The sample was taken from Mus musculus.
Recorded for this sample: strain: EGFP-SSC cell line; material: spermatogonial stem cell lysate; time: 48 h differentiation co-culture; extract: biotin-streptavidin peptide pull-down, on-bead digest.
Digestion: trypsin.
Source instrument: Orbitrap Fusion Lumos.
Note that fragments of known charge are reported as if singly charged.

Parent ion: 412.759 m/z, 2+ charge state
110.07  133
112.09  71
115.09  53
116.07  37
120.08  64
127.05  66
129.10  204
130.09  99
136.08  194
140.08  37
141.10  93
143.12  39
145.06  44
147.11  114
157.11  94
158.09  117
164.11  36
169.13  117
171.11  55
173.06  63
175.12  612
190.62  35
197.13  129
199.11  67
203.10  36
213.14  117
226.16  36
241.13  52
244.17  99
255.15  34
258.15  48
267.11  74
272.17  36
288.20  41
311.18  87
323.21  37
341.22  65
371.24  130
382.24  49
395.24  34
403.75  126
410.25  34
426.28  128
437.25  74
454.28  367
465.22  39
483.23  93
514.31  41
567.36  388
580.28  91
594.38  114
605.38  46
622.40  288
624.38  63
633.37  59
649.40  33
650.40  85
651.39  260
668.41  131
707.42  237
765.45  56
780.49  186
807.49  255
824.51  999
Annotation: 175.12 is y1, 371.24 is y3, 567.36 is y5, 668.41 is y6, 258.15 is b2, 454.28 is b4, 650.40 is b6, 157.11 is y1-H2O, 158.09 is y1-NH3, 241.13 is b2-NH3, 437.25 is b4-NH3, 633.37 is b6-NH3, 426.28 is a4, 622.40 is a6, 403.75 is precursor-H2O++, 824.51 is precursor, 112.09 is immonium R-NH3
Top hit: RTPVPVR
Confidence: highly likely
Competing matches: none close
Chemical formula: C36H65N13O9 | Matched intensity: 49% | Bond coverage: 4 of 6 | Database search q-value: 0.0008 | Source protein: Interleukin enhancer-binding factor 3 (Ilf3, Q9Z1X4) | Species: Mus musculus | Neutral mass: 823.503 Da | Stretches of unproven order: P3-V4, P5-V6